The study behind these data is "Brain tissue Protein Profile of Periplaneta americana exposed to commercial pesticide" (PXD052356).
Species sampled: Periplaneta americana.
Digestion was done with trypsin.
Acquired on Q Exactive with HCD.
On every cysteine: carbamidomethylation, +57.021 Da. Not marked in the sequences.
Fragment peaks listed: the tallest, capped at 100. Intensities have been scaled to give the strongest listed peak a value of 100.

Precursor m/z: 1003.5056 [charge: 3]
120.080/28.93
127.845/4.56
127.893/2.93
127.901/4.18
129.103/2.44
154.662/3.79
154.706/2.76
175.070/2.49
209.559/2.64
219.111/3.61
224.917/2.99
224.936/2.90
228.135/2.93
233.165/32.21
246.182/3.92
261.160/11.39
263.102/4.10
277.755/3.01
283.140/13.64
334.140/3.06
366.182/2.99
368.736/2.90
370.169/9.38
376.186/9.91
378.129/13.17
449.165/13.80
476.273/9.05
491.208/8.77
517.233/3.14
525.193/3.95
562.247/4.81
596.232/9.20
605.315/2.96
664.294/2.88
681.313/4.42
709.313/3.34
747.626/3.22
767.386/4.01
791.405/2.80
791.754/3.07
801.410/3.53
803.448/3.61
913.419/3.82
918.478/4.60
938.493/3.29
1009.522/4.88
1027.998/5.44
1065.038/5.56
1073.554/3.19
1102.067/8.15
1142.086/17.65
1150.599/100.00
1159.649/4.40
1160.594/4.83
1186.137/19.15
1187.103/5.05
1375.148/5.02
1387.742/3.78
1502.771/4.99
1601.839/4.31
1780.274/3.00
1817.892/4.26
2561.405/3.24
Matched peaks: 246.182 is y2 | 476.273 is y4 | 605.315 is y5 | 803.448 is y7 | 918.478 is y8 | 1159.649 is y10 | 1387.742 is y12 | 1502.771 is y13 | 1601.839 is y14 | 1009.522 is y18²⁺ | 1073.554 is y19²⁺ | 1102.067 is y20²⁺ | 1150.599 is y21²⁺ | 1186.137 is y22²⁺ | 261.160 is b2 | 376.186 is b3 | 491.208 is b4 | 709.313 is b6 | 129.103 is y1-H2O | 1065.038 is y19-NH3²⁺ | 1142.086 is y21-NH3²⁺ | 233.165 is a2 | 219.111 is int FA | 263.102 is int DF | 283.140 is int PGQ | 334.140 is int DFA | 370.169 is int PGQS | 378.129 is int DDF | 449.165 is int DDFA | 120.080 is imm(F)
Proposed peptides: {"FLDDFAPGQSLSEVDDLLKDVVETEVK": "high, 99%"}
Modifications: none; Matched intensity: 74%; Backbone bonds with an ion: 17 of 26; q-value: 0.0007; Protein's organism: Periplaneta americana; Precursor neutral mass: 3007.495 Da; Residues the ladder does not order: F1-L2, S10-E13, D16-L17, L18-K19, T24-E25, V26-K27